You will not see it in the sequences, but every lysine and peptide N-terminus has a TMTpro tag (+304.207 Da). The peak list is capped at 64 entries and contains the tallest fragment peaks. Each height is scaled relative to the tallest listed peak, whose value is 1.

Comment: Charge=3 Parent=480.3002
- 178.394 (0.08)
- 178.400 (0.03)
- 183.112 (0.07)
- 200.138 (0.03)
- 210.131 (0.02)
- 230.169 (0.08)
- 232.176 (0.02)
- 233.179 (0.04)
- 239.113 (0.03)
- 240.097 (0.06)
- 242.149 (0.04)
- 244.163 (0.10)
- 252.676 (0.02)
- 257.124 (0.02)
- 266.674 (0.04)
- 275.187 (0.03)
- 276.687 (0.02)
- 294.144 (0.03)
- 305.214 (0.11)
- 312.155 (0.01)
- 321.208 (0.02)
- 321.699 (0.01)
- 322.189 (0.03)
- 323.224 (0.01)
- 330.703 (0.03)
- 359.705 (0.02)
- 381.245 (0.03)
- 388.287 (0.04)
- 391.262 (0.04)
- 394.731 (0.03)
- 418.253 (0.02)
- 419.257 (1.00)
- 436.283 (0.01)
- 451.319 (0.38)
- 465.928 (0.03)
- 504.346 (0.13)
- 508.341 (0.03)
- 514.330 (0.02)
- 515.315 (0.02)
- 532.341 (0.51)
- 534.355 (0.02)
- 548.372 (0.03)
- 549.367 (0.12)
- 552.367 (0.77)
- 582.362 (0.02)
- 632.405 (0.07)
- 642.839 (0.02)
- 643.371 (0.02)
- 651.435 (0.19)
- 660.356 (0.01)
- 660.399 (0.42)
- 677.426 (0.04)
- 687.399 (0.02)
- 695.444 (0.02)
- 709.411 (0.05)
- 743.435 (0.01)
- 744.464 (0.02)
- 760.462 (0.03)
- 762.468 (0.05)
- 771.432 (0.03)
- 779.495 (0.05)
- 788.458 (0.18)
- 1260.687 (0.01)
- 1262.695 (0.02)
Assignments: y1 at 451.319; y2 at 552.367; y2^2 at 276.687; y3 at 651.435; y4 at 779.495; b1 at 419.257; b2 at 532.341; b3 at 660.399; b4 at 788.458; y2-18 at 534.355; y4-17 at 762.468; y4-18^2 at 381.245; b2-18 at 514.330; b2-17 at 515.315; b3-17 at 643.371; b4-17 at 771.432; a1 at 391.262; a2 at 504.346; a3 at 632.405; a4 at 760.462; int(LQ) at 242.149; int(QQ) at 257.124; cleaved tag at 305.214
Proposed sequence: NLQQVTK [confident, 99%]
Modified residues: only the fixed ones
Calculated monoisotopic mass: 1437.8801 Da
Explained intensity: 75%
Bond coverage: 6 of 6
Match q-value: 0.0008
Source protein: GrpE protein homolog, mitochondrial (MGE1, P38523)
Location: 97-103
Taxon: Saccharomyces cerevisiae

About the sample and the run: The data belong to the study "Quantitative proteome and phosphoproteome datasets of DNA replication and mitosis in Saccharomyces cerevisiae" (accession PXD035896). The sample comes from Saccharomyces cerevisiae. Recorded for this sample: strain: W303; material: cells; genotype: wild type; medium: YEPD (yeast extract, peptone, glucose); method: TMT isobaric labelling. Digested with trypsin. MS2 fragmentation method: HCD.